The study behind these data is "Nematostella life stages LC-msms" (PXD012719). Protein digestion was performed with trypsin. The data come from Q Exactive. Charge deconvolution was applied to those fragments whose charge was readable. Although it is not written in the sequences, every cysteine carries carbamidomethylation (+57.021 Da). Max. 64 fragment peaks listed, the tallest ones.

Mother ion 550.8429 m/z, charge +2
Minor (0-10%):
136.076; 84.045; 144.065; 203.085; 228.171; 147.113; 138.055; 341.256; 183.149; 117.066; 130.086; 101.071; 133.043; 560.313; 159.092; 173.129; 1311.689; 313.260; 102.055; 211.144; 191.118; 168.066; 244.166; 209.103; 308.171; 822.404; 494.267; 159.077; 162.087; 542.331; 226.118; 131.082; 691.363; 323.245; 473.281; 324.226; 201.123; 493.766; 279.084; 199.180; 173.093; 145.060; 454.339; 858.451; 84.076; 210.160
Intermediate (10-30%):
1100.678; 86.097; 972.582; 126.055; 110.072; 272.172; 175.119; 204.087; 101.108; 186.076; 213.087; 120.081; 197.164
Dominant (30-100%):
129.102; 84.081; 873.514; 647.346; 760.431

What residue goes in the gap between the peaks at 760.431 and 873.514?
The residue mass of leucine or isoleucine (L/I) is 113.084, which matches the gap of 113.083.

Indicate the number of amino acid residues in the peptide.
Its length is 10 residues.

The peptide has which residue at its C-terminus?
Arginine, symbol R.

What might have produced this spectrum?
KVIISSVAQR 99%

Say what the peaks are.
84.045: imm. Q-NH3, 84.081: imm. K-NH3, 86.097: imm. L/I, 101.071: imm. Q, 101.108: a1, 175.119: y1, 210.160: b2-H2O, 211.144: b2-NH3, 228.171: b2, 313.260: a3, 323.245: b3-H2O, 324.226: b3-NH3, 341.256: b3, 454.339: b4, 473.281: y4, 542.331: precursor-NH3^2+, 560.313: y5, 647.346: y6, 760.431: y7, 873.514: y8, 972.582: y9, 1100.678: precursor

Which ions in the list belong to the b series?
b2, b3 and b4.